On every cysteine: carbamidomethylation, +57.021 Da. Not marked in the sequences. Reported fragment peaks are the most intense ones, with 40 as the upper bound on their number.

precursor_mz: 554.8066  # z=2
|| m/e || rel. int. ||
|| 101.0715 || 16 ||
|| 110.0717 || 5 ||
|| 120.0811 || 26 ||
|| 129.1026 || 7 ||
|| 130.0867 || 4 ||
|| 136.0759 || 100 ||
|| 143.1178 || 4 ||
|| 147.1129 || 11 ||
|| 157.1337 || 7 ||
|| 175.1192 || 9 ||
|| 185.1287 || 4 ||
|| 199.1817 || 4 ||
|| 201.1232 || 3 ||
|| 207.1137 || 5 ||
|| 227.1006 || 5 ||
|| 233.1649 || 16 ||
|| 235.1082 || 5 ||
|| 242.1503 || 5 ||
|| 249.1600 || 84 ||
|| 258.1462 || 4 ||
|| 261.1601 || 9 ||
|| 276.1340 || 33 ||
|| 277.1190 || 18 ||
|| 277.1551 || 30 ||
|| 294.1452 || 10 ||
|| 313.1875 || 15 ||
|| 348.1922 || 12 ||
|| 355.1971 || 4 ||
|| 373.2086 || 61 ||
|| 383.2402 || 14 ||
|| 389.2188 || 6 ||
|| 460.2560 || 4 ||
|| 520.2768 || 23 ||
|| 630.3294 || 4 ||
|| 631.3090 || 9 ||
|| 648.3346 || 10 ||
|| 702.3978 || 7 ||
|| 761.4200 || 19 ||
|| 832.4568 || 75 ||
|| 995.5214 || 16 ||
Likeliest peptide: LYALQFPEK 99%
Mods: none
Mass error: +2.0 ppm
Species: Homo sapiens
Observed mass: 1107.599 Da
Assignments: 101.07 -> imm Q, 120.08 -> imm F, 129.10 -> y1-H2O, 130.09 -> y1-NH3, 136.08 -> imm Y, 147.11 -> y1, 157.13 -> internal-AL-CO, 185.13 -> internal-AL, 207.11 -> internal-YA-CO, 227.10 -> internal-PE, 235.11 -> internal-YA, 242.15 -> internal-LQ, 249.16 -> a2, 258.15 -> y2-H2O, 276.13 -> internal-QF, 277.16 -> b2, 313.19 -> internal-ALQ, 348.19 -> b3, 355.20 -> y3-H2O, 373.21 -> y3, 389.22 -> internal-LQF, 460.26 -> internal-ALQF, 520.28 -> y4, 630.33 -> y5-H2O, 631.31 -> y5-NH3, 648.33 -> y5, 761.42 -> y6, 832.46 -> y7, 995.52 -> y8

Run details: The sample analysed here came from Homo sapiens. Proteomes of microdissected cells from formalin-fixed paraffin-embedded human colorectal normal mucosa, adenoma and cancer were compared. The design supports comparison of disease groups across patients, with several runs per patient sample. Sample conditions: material: colorectal tissue, microdissected cells (FFPE); clinical group: normal mucosa. Digested with trypsin. Fragmentation by HCD.